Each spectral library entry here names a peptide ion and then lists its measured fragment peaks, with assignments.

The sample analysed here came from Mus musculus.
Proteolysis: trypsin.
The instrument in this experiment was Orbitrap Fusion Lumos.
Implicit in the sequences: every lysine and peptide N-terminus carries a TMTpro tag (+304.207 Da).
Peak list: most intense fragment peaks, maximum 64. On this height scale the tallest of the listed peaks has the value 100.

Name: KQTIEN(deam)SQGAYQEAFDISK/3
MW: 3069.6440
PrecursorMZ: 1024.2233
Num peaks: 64
120.080 8 F immonium
136.075 18 Y immonium
138.055 15
168.065 5
178.299 5
178.308 6
230.170 37
233.180 20
258.108 9 int QE
292.129 12 int YQ
305.214 26 intact tag
329.146 6 int QEA
334.139 6 int AFD
369.261 8 b1²⁺
388.288 18
451.319 63 y1
459.184 5
492.208 6 int AYQE
517.364 5
526.358 8
537.352 4
538.351 100 y2
538.398 5
580.389 5
651.435 67 y3
737.515 24 b1
766.461 52 y4
865.574 16 b2
906.993 6
913.529 43 y5
966.620 38 b3
984.565 37 y6
1035.536 5 b13-NH3²⁺
1047.615 5
1050.622 8
1079.703 16 b4
1095.599 9 y7-H2O
1113.607 22 y7
1162.637 10
1202.604 5
1208.747 61 b5
1211.115 6
1223.669 6
1224.645 8 y8-NH3
1226.760 6
1241.668 7 y8
1323.774 86 b6
1392.787 6 b7-H2O
1404.727 8 y9
1410.809 23 b7
1456.271 5
1532.769 6
1533.795 7
1538.863 17 b8
1595.889 32 b9
1638.925 11 a10
1649.905 6 b10-NH3
1666.921 36 b10
1748.876 9
1802.992 8
1830.002 14
1959.049 19
2087.091 6 b13
2159.124 7
Certainty: very high, 99%

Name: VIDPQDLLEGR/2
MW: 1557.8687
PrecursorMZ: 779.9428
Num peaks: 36
111.826 1
113.104 1
123.175 1
135.832 1
146.623 1
151.375 1
175.119 4 y1
198.111 1
230.170 3
232.140 9 y2
233.180 2
300.570 2
305.213 5 intact tag
341.145 6 int DPQ
376.287 6 a1
404.282 15 b1
450.639 2
474.273 2
482.457 2
486.768 2
494.306 2
517.365 3 b2
548.232 2
563.536 2
587.350 23 y5
632.393 32 b3
910.462 4 y8-NH3
915.059 2
927.487 100 y8
972.532 6 b6
1042.522 2 y9
1155.598 6 y10
1381.715 2
1397.739 4
1398.737 15
1427.722 2
Certainty: very high, 99%

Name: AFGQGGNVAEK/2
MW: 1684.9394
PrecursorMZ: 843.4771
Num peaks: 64
110.071 17
149.207 13
149.216 17
175.119 10
178.305 12
190.053 10
230.170 66
233.180 20
258.144 9
305.214 75 intact tag
323.224 8
348.256 36 a1
362.235 14
376.251 100 b1
388.289 17
409.932 9
434.258 18
451.320 100 y1
483.787 9
486.803 18
519.348 9
523.320 52 b2
580.360 48 y2
629.356 14
633.390 9 y3-H2O
647.400 15
651.399 60 y3
680.403 15 a4
700.395 39
708.398 34 b4
718.477 12
746.473 12
765.420 16 b5
779.422 20
811.936 42
822.438 16 b6
824.440 9
834.957 9 parent-NH3²⁺
856.489 13
864.519 9 y5
872.423 18
893.509 11
908.489 12 a7
921.534 10 y6
936.483 63 b7
953.486 9
978.551 39 y7
1000.483 14
1007.553 13 a8
1035.555 50 b8
1106.592 42 b9
1113.568 18
1163.635 25 y9
1191.597 9
1235.640 29 b10
1253.645 11
1310.703 22 y10
1336.336 9
1381.751 10
1383.692 11
1461.733 13
1466.729 15
1507.817 12
1524.815 40
Certainty: very high, 99%

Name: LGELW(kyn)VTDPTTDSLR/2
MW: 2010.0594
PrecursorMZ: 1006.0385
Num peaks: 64
138.055 2
158.092 1 y1-NH3
173.127 1
175.119 11 y1
178.302 2
230.170 6
233.180 3
271.176 2 y2-NH3
282.143 2 int GEL-H2O
288.202 3 y2
300.155 2 int GEL
304.166 2 int LW(kyn)
305.214 12 intact tag
318.044 1
323.224 2
375.235 26 y3
390.303 9 a1
415.183 1 int TDPT
418.298 16 b1
451.319 3
475.319 5 b2
484.203 2
490.262 1 y4
552.369 2
576.365 2 a3
591.310 2 y5
604.362 11 b3
689.450 2 a4
717.447 7 b4
734.473 5
745.382 5
771.399 5 y7-H2O
789.409 100 y7
801.424 2
817.508 3
879.893 1
904.438 2 y8
907.518 9 b5
979.600 1
1031.988 1
1104.552 2 y10
1107.641 1 b7
1111.630 1
1194.628 1
1205.645 2
1222.661 9 b8
1234.634 1
1277.599 2 y11-NH3
1278.602 5
1294.617 2 y11
1295.633 4
1407.712 2 y12
1408.717 4
1537.752 2
1593.775 3 y14
1594.780 8
1707.852 2
1782.897 2
1783.879 1
1833.904 3
1837.928 2
1839.913 2
1850.936 8
1994.059 4
Certainty: high, 90%

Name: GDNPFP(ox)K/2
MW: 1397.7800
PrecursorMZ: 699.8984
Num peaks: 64
110.071 10
171.121 6
175.119 7
177.141 6
199.180 5
200.139 20
221.078 17
228.134 12
230.170 22
232.177 5
233.180 11
249.072 30
264.047 30
283.140 5
305.214 19 intact tag
321.210 8
323.225 8
325.151 5
335.120 5
341.218 5
362.236 8 b1
363.116 100
377.131 27
388.289 6
391.245 5
404.283 5
418.299 4
431.178 12
445.194 8
448.205 24
451.320 38 y1
476.200 25
477.263 34 b2
490.215 6
544.260 7
546.358 4 y2-H2O
552.367 25
563.312 7 a3
564.367 34 y2
591.306 43 b3
609.389 40
635.367 4
637.379 4
678.411 8
688.359 9 b4
688.433 6
695.417 5
696.422 56
711.425 5
782.438 4
793.438 16
807.432 28 a5
808.499 4
810.449 7
811.448 100
835.427 47 b5
906.522 9
922.530 5 y5
924.532 49
1037.612 7
1208.648 4
1221.659 15
1237.699 22
1334.738 8
Certainty: high, 90%